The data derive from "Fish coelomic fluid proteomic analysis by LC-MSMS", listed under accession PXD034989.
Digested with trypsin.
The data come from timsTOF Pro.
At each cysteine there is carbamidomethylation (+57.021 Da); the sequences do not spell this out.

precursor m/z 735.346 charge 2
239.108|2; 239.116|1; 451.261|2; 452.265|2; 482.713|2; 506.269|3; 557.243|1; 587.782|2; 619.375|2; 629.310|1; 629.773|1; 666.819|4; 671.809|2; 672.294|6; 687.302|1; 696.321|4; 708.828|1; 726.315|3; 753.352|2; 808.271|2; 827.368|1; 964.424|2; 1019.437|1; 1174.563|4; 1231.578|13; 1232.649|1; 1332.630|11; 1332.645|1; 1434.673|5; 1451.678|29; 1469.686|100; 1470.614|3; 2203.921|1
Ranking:
* HTGPLHTCDIYR | 99%
Modifications: only the fixed ones | Chemical formula: C63H96N20O19S | Monoisotopic mass: 1468.6881 Da | Intensity explained: 69% | Bond coverage: 7 of 11 | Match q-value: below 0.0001 | Protein: Angiotensin-converting enzyme (ace, A0A8C9ZVH2) | Protein positions: 564-575 | Observed mass: 1468.677 Da | Order not fixed by the main ion series: P4-L5, C8-D9, I10-R12
Explained peaks:
mz,ion
239.116,b(2)
451.261,y(3)
482.713,y(7) 2+
506.269,b(5)
587.782,y(9) 2+
666.819,y(11) 2+
726.315,y(5)
827.368,y(6)
964.424,y(7)
1019.437,b(9)
1174.563,y(9)
1231.578,y(10)
1332.630,y(11)
1469.686,p